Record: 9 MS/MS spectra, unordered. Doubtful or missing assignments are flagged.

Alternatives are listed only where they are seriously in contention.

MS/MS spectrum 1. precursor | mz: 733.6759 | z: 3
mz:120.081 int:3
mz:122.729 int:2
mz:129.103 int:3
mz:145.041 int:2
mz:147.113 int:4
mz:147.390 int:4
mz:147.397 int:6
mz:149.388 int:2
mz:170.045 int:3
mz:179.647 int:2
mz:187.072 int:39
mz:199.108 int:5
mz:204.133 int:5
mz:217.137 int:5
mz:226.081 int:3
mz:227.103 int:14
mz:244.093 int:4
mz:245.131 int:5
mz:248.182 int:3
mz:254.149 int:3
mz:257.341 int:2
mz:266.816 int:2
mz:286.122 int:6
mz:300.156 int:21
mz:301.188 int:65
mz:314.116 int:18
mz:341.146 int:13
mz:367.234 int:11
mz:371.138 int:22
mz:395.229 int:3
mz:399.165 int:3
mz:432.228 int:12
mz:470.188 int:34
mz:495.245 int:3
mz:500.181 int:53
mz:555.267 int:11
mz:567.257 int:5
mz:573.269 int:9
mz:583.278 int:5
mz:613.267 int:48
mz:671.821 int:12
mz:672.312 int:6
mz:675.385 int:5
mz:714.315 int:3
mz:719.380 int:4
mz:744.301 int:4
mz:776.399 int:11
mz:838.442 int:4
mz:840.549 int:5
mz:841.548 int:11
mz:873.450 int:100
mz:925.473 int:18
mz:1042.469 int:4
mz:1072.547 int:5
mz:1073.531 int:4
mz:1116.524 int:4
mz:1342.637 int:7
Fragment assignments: 147.113 y1 +K | 204.133 y2 +G | 301.188 y3 +P | 432.228 y4 +M | 719.380 y7 +SSI | 776.399 y8 +G | 873.450 y9 +P | 1342.637 y13 | 671.821 y13(2+) | 314.116 b3 +C[Pyro-carbamidomethyl]GL | 371.138 b4 +G | 500.181 b5 +E | 613.267 b6 +L | 744.301 b7 +M | 129.103 y1-H2O | 286.122 a3 | 187.072 internal-GE | 199.108 internal-PE-CO | 217.137 internal-LM-CO | 226.081 internal-EN-H2O | 227.103 internal-PE | 244.093 internal-EN | 245.131 internal-LM | 300.156 internal-LGE | 341.146 internal-PEN | 470.188 internal-PENE | 573.269 internal-PGSSIM
Putative peptide: C[Pyro-carbamidomethyl]GLGELMLPENEPGSSIMPGK
Match confidence: fair

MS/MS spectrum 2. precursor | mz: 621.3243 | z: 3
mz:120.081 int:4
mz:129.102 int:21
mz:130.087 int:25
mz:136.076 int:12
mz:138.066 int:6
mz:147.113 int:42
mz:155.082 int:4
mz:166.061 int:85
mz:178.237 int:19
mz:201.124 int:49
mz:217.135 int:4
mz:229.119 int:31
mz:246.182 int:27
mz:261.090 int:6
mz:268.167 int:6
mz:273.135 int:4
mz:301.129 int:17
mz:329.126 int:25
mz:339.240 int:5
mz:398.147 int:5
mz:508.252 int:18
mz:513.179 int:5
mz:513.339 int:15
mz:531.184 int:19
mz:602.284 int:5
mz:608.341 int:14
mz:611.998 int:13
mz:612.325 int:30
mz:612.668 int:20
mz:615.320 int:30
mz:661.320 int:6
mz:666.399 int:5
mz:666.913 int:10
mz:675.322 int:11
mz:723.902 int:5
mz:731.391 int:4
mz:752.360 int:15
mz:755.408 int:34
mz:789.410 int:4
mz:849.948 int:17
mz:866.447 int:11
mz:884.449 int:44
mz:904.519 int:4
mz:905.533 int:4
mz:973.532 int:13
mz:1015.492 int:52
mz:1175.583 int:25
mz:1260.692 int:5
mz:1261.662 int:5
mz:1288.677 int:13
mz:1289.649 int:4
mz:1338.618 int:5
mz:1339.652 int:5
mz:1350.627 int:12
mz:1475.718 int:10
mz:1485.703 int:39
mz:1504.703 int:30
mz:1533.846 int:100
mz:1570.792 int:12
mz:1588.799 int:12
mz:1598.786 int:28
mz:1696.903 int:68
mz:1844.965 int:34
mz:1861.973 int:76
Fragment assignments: 147.113 y1 +K | 246.182 y2 +V | 513.339 y5 +PGL | 904.519 y8 +PFF | 666.399 y12(2+) | 723.902 y13(2+) +D | 1533.846 y14 +S | 1696.903 y15 +Y | 166.061 b1 +[Formyl]-H | 329.126 b2 +Y | 531.184 b4 +SD | 675.322 b11(2+) | 752.360 b13(2+) +PG | 129.102 y1-H2O | 130.087 y1-NH3 | 398.147 b3-H2O | 513.179 b4-H2O | 1485.703 b13-H2O | 1598.786 b14-H2O | 138.066 a1 | 301.129 a2 | 615.320 precursor-H2O(3+) | 1861.973 precursor | 155.082 internal-PG | 201.124 internal-DL-CO | 229.119 internal-DL | 268.167 internal-PGL | 120.081 imm(F) | 136.076 imm(Y)
Putative peptide: [Formyl]-HYSDLASRPFFPGLVK
Match confidence: fair
Also possible: HYS[Formyl]DLASRPFFPGLVK, speculative

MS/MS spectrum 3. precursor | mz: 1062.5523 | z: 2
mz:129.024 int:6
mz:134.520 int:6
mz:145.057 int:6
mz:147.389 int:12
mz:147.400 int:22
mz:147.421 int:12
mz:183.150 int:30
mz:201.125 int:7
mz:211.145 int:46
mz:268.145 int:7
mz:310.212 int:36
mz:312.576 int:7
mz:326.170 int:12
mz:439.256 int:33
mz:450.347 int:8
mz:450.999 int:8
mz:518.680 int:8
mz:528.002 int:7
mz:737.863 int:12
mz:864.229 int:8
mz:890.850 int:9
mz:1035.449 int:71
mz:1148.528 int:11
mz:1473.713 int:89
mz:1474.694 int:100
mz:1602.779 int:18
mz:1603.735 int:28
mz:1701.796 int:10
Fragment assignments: 1035.449 y9 | 1148.528 y10 +L | 1473.713 y13 +PEV | 1701.796 y15 +VE | 310.212 b3 +IVP | 326.170 internal-VEP | 439.256 internal-PIVE
Putative peptide: IVPIVEPEVLPD[Dehydrated]GEHDLDR
Match confidence: speculative
Also possible: IVPIVEPEVLPDGEHD[Dehydrated]LDR, speculative; IVPIVEPEVLPDGEHDLD[Dehydrated]R, speculative; IVPIVEPEVLPDGE[Dehydrated]HDLDR, speculative

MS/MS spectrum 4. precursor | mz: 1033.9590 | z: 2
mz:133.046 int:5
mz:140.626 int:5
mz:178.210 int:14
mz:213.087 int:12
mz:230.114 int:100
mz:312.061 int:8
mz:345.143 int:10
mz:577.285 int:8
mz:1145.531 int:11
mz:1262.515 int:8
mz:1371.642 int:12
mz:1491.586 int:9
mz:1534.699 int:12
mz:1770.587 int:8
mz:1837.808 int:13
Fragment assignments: 230.114 y2 +PN | 345.143 y3 +D | 577.285 b5 | 1145.531 b10 | 1371.642 b12 +PE | 1534.699 b13 +Y | 1837.808 b16 +TSD | 213.087 y2-NH3
Putative peptide: GPWVHPEIDNPEYTSDPN
Match confidence: good
Precursor error: +0.8 ppm
Intensity explained: 76%
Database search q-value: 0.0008
From protein: Calreticulin (LOC113502294, A0A7E5WGW4)
Species: Trichoplusia ni

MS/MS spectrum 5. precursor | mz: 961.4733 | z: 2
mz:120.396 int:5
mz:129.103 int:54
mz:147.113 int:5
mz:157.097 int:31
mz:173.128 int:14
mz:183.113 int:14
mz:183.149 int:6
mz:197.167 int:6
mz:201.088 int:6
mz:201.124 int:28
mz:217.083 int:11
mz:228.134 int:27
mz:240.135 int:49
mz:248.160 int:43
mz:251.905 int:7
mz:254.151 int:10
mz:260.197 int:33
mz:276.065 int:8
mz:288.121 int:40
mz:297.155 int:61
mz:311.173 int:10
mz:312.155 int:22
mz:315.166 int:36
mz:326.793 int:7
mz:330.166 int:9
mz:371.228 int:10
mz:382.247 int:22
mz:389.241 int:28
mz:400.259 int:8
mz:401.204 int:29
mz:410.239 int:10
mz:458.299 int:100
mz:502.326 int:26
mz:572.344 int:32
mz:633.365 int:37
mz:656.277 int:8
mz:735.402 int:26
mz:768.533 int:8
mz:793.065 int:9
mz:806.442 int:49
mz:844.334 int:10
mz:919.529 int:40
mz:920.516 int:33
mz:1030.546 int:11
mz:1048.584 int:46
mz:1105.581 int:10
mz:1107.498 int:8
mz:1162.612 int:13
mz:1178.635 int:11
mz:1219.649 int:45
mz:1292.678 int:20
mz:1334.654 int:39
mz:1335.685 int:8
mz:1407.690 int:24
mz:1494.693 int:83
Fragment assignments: 260.197 y2 +KL | 389.241 y3 +E | 502.326 y4 +I | 633.365 y5 +M | 920.516 y8 +SSI | 1048.584 y10 +GA | 1105.581 y11 +G | 1162.612 y12 +G | 1219.649 y13 +G | 1334.654 y14 +N[Deamidated] | 1494.693 y15 +C[Carbamidomethyl] | 157.097 b2 +GV | 228.134 b3 +A | 315.166 b4 +S | 371.228 y3-H2O | 1030.546 y10-H2O | 297.155 b4-H2O | 410.239 b5-H2O | 129.103 a2 | 173.128 internal-SI-CO | 183.113 internal-SI-H2O | 201.124 internal-SI | 276.065 internal-C[Carbamidomethyl]N[Deamidated]
Putative peptide: GVASIC[Carbamidomethyl]N[Deamidated]GGGGASSIMIEKL
Match confidence: good
Precursor error: +1.8 ppm
Intensity explained: 52%

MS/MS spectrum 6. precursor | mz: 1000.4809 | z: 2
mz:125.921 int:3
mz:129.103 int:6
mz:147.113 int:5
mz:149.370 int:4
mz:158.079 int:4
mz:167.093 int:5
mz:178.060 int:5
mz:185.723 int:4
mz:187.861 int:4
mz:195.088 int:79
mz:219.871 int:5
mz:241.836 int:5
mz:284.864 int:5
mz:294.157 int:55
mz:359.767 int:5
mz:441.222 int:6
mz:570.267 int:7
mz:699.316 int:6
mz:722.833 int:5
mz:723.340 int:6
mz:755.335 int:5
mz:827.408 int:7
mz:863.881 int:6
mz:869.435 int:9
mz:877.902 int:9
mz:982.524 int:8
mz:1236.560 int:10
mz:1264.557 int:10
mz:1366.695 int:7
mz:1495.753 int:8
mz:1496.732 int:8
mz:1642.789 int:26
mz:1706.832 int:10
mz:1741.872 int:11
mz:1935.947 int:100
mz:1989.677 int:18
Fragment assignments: 147.113 y1 +K | 195.088 b2 +GH | 294.157 b3 +V | 441.222 b4 +F | 570.267 b5 +E | 1264.557 b12 | 877.902 b16(2+) | 129.103 y1-H2O | 1366.695 y13-CH4SO | 1741.872 y16-CH4SO | 167.093 a2 | 1236.560 a12
Putative peptide: GHVFEESQVAGTPM[Oxidation]FVVK + a sodium ion in place of a proton (+21.982 Da) (site open)
Match confidence: tentative

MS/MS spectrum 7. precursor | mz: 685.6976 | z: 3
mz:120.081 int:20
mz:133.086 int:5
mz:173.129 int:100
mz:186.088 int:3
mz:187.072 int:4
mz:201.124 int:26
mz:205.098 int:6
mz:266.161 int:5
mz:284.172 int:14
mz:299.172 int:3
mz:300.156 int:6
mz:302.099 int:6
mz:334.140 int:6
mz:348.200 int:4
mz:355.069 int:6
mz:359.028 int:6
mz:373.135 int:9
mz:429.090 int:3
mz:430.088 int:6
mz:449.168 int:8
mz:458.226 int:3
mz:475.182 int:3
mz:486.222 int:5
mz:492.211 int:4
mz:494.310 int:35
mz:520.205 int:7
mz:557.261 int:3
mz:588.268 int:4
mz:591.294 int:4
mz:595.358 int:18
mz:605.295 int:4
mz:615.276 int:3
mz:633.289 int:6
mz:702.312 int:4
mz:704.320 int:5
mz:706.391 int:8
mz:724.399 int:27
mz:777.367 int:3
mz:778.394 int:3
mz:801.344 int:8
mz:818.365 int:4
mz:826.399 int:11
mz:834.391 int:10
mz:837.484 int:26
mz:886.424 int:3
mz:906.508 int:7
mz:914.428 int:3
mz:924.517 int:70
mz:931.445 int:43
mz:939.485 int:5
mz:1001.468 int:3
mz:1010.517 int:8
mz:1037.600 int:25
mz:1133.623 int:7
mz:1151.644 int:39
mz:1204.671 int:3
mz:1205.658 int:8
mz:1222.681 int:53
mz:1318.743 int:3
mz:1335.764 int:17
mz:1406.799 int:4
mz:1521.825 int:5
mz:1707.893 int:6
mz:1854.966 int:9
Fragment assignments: 284.172 y2 +HK | 494.310 y4 +PL | 595.358 y5 +T | 724.399 y6 +E | 837.484 y7 +I | 924.517 y8 +S | 1037.600 y9 +L | 1151.644 y10 +N | 1222.681 y11 +A | 1335.764 y12 +L | 1406.799 y13 +A | 1521.825 y14 +D | 1707.893 y16 +GE | 1854.966 y17 +F | 201.124 b2 +SI | 266.161 y2-H2O | 706.391 y6-H2O | 906.508 y8-H2O | 1133.623 y10-H2O | 1204.671 y11-H2O | 1205.658 y11-NH3 | 1318.743 y12-NH3 | 702.312 b7-H2O | 886.424 b9-H2O | 1001.468 b10-NH3 | 173.129 a2 | 186.088 internal-AN | 187.072 internal-GE | 205.098 internal-FG | 299.172 internal-LAN | 300.156 internal-DAL | 302.099 internal-GED | 334.140 internal-FGE | 373.135 internal-GEDA | 449.168 internal-FGED | 120.081 imm(F)
Putative peptide: SIFGEDALANLSIETPLHK
Match confidence: firm
Precursor error: +1.2 ppm
Intensity explained: 77%
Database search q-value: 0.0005

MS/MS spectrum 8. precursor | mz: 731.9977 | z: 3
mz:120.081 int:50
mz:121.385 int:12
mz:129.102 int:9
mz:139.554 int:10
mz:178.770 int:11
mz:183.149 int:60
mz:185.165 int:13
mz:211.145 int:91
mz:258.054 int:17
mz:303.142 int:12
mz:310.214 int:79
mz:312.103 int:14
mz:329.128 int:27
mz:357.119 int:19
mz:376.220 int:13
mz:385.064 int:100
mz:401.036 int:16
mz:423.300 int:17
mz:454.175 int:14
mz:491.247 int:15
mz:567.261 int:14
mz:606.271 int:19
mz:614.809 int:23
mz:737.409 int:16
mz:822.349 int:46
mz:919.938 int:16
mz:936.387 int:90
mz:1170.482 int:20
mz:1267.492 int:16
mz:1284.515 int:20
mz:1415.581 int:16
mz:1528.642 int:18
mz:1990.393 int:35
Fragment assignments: 376.220 y3 +TQK | 491.247 y4 +D | 606.271 y5 +D | 822.349 y7 +TD | 936.387 y8 +N | 1170.482 y10 +SF | 1284.515 y11 +N | 1415.581 y12 +M | 1528.642 y13 +L | 258.054 b2 +C[Carbamidomethyl]N[Ammonia-loss] | 357.119 b3 +V | 454.175 b4 +P | 567.261 b5 +L | 129.102 y1-H2O | 1267.492 y11-NH3 | 329.128 a3 | 183.149 internal-PL-CO | 211.145 internal-PL | 310.214 internal-VPL | 120.081 imm(F)
Putative peptide: C[Carbamidomethyl]N[Ammonia-loss]VPLVLMNSFNTDDDTQK
Match confidence: fair

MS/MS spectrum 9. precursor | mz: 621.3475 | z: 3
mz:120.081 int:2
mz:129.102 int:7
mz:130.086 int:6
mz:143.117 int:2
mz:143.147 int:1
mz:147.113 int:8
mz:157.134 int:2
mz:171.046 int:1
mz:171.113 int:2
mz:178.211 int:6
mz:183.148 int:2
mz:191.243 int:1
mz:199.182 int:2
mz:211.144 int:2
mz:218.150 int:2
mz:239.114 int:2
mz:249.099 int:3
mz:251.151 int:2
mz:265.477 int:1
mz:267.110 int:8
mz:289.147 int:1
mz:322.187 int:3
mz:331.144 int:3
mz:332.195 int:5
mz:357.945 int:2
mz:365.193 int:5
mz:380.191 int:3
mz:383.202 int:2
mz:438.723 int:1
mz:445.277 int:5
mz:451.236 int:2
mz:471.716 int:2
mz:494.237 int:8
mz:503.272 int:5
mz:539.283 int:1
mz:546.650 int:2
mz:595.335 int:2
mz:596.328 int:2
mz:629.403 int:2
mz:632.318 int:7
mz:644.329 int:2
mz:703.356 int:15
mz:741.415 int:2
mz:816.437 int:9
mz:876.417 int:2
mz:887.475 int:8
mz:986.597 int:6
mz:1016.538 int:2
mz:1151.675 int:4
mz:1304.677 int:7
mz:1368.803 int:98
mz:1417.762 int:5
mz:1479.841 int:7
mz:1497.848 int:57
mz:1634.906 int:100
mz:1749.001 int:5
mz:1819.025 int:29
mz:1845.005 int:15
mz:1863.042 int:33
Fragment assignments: 147.113 y1 +K | 218.150 y2 +A | 332.195 y4 +GG | 445.277 y5 +L | 629.403 y7 +AI | 986.597 y10 +PFL | 1368.803 y13 +PER | 1497.848 y14 +E | 1634.906 y15 +H | 365.193 b3 +[Carbamyl]-ALH | 494.237 b4 +E | 438.723 b7(2+) +PER | 1304.677 b11 | 1417.762 b12 +I | 129.102 y1-H2O | 130.086 y1-NH3 | 1479.841 y14-H2O | 644.329 b11-NH3(2+) | 143.117 internal-LG-CO | 171.113 internal-LG | 239.114 internal-HE-CO | 249.099 internal-HE-H2O | 251.151 internal-LH | 267.110 internal-HE | 380.191 internal-LHE | 383.202 internal-PER | 120.081 imm(F)
Putative peptide: [Carbamyl]-ALHEPERPFLAILGGAK
Match confidence: good
Precursor error: -0.2 ppm
Intensity explained: 67%
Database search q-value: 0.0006

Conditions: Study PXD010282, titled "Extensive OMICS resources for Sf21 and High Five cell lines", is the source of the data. Species listed for the study: Spodoptera frugiperda and Trichoplusia ni. The digestion used trypsin. Charge deconvolution was applied to those fragments whose charge was readable.